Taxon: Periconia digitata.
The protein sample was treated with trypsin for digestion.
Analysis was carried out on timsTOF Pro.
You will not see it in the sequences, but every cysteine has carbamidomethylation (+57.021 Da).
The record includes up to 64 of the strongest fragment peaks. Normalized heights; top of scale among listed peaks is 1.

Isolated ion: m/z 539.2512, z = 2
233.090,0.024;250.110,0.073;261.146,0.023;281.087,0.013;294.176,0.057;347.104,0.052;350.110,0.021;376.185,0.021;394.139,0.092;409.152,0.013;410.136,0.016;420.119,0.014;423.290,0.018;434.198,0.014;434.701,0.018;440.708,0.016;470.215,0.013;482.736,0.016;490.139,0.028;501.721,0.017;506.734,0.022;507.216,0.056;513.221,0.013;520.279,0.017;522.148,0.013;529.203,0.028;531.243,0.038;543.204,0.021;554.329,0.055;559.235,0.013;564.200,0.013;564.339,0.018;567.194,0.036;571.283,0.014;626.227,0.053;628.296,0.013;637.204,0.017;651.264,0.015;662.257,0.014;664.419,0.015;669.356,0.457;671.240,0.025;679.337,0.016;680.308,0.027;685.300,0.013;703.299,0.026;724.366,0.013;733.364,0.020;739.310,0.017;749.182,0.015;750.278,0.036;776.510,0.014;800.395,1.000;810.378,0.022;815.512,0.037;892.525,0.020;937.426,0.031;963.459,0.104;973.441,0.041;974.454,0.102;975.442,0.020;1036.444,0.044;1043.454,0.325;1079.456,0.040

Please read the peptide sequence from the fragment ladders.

The precursor m/z of 539.2512 at charge 2+ translates to a neutral mass of 1076.488 Da.

y fragments, read from the C-terminus, starting with one water and one proton (19.018):
y2 294.176: +275.158 = a gap consistent with F + K
y4 554.329: +260.153 = a gap consistent with F + L/I
y5 669.356: +115.027 = D
y6 800.395: +131.039 = M
y7 963.459: +163.064 = Y
Interval from the last y ion to the full peptide (MH+): 114.04 = N

b ladder as read from the N-terminus, with a proton (1.007) as the base:
b(n) 409.152: +408.145 = a gap, not read here
b(n) 671.240: +262.088 = a gap consistent with D + F, or M + M
Whole peptide (MH+, less water) minus the last b ion: 388.24 = a gap, not read here

Given the precursor mass, the b ion at 671.240 and the y ion at 554.329 break bonds that are 147.07 apart: F
Given the precursor mass, the b ion at 671.240 and the y ion at 294.176 break bonds that are 113.09 apart: L/I

Together the steps give NYMDFL[gap 275.158], with each open stretch written as its mass. L is written for L/I.

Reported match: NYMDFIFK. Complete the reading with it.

The gap of 275.158 is FK, calculated 275.163.
Calculated mass 1076.500 Da; observed 1076.488 Da.

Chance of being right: 0.99
Interpreted peaks:
- 294.18: y2
- 554.33: y4
- 669.36: y5
- 800.40: y6
- 963.46: y7
- 409.15: b3
- 671.24: b5
- 376.19: int. DFI
- 394.14: int. MDF
- 410.14: int. YMD